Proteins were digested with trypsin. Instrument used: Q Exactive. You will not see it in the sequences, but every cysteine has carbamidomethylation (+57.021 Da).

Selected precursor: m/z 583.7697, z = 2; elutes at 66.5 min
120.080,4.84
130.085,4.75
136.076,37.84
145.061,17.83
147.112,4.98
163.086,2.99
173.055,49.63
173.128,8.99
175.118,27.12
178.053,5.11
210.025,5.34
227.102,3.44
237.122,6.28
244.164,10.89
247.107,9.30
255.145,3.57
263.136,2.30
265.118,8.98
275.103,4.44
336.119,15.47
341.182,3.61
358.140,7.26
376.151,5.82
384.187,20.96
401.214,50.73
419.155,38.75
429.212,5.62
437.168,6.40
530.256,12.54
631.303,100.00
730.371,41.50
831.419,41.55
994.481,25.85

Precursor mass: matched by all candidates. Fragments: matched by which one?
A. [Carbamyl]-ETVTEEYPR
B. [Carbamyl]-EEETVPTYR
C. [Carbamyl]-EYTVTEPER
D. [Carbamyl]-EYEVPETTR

C
Tally of matched b and y ions: 3 for A, 3 for B, 10 for C and 5 for D.

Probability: 0.90
Peak annotations: Imm-Y (136.076), a1 (145.061), b1 (173.055), y1 (175.118), int EP (227.102), int YT-CO (237.122), int YT-H2O (247.107), int YT (265.118), b2 (336.119), y3-NH3 (384.187), y3 (401.214), b3-H2O (419.155), b3 (437.168), y4 (530.256), y5 (631.303), y6 (730.371), y7 (831.419), y8 (994.481)